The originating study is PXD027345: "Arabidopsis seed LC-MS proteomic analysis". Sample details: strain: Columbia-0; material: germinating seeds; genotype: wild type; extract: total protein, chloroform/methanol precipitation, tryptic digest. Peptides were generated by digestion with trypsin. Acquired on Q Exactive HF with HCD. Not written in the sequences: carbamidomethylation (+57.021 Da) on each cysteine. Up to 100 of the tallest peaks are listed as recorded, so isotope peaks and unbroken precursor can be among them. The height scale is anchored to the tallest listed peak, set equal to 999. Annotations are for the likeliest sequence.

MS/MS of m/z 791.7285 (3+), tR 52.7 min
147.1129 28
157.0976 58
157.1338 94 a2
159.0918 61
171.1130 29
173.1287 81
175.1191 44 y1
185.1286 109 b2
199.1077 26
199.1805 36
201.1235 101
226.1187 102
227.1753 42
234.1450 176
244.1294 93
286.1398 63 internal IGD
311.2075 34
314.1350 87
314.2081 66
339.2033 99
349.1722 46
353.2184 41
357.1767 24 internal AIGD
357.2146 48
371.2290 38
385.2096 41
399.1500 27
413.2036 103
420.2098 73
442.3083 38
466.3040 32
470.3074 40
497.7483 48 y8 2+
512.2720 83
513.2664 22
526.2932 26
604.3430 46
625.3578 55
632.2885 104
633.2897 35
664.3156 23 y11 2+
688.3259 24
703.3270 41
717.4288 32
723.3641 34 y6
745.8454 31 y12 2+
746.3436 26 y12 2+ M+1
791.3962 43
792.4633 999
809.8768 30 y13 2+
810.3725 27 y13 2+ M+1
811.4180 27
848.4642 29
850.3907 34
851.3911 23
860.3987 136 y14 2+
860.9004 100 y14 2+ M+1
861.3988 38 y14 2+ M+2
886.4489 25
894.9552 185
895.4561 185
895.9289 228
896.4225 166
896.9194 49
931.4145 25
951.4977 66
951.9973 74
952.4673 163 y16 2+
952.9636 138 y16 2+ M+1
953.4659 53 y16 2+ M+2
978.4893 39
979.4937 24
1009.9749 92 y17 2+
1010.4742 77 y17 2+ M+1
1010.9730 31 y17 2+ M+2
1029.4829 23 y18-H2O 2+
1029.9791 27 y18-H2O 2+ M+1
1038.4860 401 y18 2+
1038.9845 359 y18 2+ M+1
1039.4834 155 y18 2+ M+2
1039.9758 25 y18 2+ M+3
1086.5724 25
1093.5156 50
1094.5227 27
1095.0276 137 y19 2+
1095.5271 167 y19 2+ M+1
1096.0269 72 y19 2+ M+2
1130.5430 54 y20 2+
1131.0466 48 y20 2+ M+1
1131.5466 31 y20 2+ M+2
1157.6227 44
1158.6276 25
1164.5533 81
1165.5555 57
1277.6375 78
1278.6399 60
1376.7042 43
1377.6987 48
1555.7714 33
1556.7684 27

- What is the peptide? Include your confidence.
  LAIGDLATQYFADRDIFCAGR
How sure: 0.99